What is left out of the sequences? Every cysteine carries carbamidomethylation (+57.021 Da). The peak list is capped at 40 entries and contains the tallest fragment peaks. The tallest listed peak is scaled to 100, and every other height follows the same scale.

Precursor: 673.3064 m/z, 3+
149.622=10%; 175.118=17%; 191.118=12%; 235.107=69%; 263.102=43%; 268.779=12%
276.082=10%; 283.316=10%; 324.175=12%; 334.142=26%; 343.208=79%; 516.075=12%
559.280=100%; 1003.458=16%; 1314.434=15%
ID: DFAFIEYESEDLSEPAR, probability 0.90
Mods: none
Formula: C90H128N20O33
Precursor mass error: +1.0 ppm
Share of listed intensity explained: 79%
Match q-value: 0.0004
Protein match: RRM domain-containing protein (rnp-3, Q21323)
Species: Caenorhabditis elegans
Residues the ladder does not order: D1-F2, F4-E8, S9-L12, S13-E14, P15-A16
Labelled peaks: 175.118 [y1], 343.208 [y3], 559.280 [y5], 1003.458 [y9], 263.102 [b2], 334.142 [b3], 235.107 [a2]

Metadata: The sample material stems from Caenorhabditis elegans. Sample details: material: whole worm lysate, RNA bait pulldown; time: gravid adult; medium: NGM plates with E. coli HB101. The digest was prepared with trypsin. Instrument = Q Exactive. These are deconvoluted peaks, so an ion of higher charge, the precursor included, can appear at its 1+ m/z.